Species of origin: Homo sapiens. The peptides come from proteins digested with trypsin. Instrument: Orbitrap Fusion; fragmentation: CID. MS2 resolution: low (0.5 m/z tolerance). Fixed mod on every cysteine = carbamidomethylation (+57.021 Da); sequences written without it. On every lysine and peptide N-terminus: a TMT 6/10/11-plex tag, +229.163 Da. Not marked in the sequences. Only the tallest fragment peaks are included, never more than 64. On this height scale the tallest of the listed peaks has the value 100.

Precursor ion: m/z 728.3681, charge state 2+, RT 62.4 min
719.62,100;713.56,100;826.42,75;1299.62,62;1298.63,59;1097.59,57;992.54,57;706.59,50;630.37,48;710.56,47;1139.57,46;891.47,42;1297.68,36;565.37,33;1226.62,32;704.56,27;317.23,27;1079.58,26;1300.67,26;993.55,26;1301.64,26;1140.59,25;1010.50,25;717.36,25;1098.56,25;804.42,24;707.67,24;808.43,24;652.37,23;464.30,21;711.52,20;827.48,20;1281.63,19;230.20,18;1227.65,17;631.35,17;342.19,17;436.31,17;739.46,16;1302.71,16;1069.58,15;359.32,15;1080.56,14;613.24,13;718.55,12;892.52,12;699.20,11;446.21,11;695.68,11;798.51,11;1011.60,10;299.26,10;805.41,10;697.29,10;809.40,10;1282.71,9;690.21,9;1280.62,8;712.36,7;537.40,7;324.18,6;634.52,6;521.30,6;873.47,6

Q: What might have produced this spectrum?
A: SFTSSSPSSPSR 0.99

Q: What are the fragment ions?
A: p-H2O++ at 719.62, b6 at 826.42, b9 at 1097.59, y10 at 992.54, y6 at 630.37, y11 at 1139.57, y9 at 891.47, b3 at 565.37, b1 at 317.23, b9-H2O at 1079.58, y10 isotope at 993.55, y11 isotope at 1140.59, b8 at 1010.50, y7 at 717.36, b9 isotope at 1098.56, y8 at 804.42, b6-H2O at 808.43, b4 at 652.37, b2 at 464.30, b6 isotope at 827.48, b11 at 1281.63, y6 isotope at 631.35, y3-NH3 at 342.19, a2 at 436.31, b5 at 739.46, a9 at 1069.58, y3 at 359.32, b9-H2O isotope at 1080.56, y7 isotope at 718.55, y9 isotope at 892.52, b8 isotope at 1011.60, y8 isotope at 805.41, b6-H2O isotope at 809.40, b11 isotope at 1282.71, a3 at 537.40, b4-H2O at 634.52, y9-H2O at 873.47

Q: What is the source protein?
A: Sorbin and SH3 domain-containing protein 2 (SORBS2, O94875), residues 294 to 305.